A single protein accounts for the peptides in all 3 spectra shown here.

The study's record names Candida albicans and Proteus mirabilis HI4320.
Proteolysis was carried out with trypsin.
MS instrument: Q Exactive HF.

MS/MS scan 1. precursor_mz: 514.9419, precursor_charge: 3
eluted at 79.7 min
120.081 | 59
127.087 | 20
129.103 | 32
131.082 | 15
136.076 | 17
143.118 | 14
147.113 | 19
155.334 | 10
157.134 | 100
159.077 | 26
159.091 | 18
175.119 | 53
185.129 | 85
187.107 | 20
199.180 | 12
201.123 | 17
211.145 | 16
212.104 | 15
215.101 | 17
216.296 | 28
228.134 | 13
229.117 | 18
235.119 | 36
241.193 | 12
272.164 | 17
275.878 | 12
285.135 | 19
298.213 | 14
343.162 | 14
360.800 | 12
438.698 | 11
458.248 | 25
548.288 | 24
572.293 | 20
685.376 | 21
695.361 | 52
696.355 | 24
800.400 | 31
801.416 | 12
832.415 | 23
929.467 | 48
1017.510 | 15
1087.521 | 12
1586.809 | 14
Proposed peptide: IALASASPHFMLER [99%]
Matched peaks: imm(F) (120.081), internal-AS-28 (131.082), a2 (157.134), internal-AS (159.077), y1 (175.119), b2 (185.129), internal-PH (235.119), internal-HF (285.135), b3 (298.213), y4 (548.288), y5 (695.361), y6 (832.415), y7 (929.467)
Likely also present: GGLDINPWR/2 at m/z 514.27, with b3 (228.134), b4 (343.162), y3 (458.248), y4 (572.293), y5 (685.376), y6 (800.400)

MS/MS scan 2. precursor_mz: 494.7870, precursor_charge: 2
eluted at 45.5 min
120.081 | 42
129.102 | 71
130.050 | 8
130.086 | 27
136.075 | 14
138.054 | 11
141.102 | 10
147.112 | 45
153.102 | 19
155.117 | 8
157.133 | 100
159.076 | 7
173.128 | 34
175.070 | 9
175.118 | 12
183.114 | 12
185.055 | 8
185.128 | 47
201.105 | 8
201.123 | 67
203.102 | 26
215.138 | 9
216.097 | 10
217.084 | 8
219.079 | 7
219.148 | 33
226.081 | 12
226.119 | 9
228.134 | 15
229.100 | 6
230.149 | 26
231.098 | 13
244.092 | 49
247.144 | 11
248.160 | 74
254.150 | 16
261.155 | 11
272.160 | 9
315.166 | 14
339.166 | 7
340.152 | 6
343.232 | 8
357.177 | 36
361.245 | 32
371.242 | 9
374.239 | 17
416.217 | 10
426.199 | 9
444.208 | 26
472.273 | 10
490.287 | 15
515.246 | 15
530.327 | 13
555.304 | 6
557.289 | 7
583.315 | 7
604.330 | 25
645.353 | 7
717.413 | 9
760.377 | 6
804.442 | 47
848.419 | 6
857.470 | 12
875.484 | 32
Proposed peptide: IASLNELTK [99%]
Matched peaks: y1-18 (129.102), y1-17 (130.086), y1 (147.112), a2 (157.133), internal-AS (159.076), internal-SL-28 (173.128), internal-SL-18 (183.114), b2 (185.128), internal-SL (201.123), internal-LT (215.138), internal-NE-28 (216.097), internal-NE-18 (226.081), internal-LN (228.134), y2-18 (230.149), internal-NE (244.092), y2 (248.160), b3-18 (254.150), b3 (272.160), internal-SLN (315.166), internal-LNE-18 (339.166), y3-18 (343.232), internal-LNE (357.177), y3 (361.245), internal-SLNE (444.208), y4-18 (472.273), y4 (490.287), y5 (604.330), y6 (717.413), y7 (804.442), y8-18 (857.470), y8 (875.484)

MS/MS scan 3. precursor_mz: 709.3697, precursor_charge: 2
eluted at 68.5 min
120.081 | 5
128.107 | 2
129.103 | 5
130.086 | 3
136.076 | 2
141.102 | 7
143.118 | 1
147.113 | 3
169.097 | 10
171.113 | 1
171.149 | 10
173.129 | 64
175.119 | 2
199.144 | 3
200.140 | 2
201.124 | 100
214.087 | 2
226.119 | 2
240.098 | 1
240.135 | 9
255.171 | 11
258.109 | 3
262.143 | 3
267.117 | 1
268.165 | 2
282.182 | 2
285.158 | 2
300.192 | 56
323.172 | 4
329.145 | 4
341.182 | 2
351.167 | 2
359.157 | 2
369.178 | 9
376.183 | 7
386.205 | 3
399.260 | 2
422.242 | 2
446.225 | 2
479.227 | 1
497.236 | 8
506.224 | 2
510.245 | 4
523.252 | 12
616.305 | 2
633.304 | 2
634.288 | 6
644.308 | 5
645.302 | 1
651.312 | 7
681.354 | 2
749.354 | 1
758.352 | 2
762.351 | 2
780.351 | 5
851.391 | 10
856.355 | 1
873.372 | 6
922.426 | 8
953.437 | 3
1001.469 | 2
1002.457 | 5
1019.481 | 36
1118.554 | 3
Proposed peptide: SIVVPAAEQFNDK [99%]
Matched peaks: imm(F) (120.081), y1-18 (129.103), y1-17 (130.086), internal-PA-28 (141.102), y1 (147.113), internal-PA (169.097), internal-VV-28 (171.149), a2 (173.129), internal-VV (199.144), b2 (201.124), internal-EQ-18 (240.098), internal-PAA (240.135), internal-EQ (258.109), y2 (262.143), internal-VPA (268.165), b3-18 (282.182), b3 (300.192), internal-AEQ (329.145), y3-17 (359.157), internal-PAAE (369.178), y3 (376.183), b4 (399.260), internal-PAAEQ (497.236), y4-17 (506.224), y9^2+ (510.245), y4 (523.252), y5-18 (633.304), y5-17 (634.288), internal-PAAEQF (644.308), y5 (651.312), y6-18 (762.351), y6 (780.351), y7 (851.391), y8 (922.426), y9-18 (1001.469), y9-17 (1002.457), y9 (1019.481), y10 (1118.554)

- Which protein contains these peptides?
  Phosphatase (PMI1021, B4ETJ3, Proteus mirabilis).

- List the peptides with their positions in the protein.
  IALASASPHFMLER (111-124), SIVVPAAEQFNDK (188-200), IASLNELTK (209-217).

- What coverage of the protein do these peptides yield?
  They account for 36 of the protein's 222 residues (16%).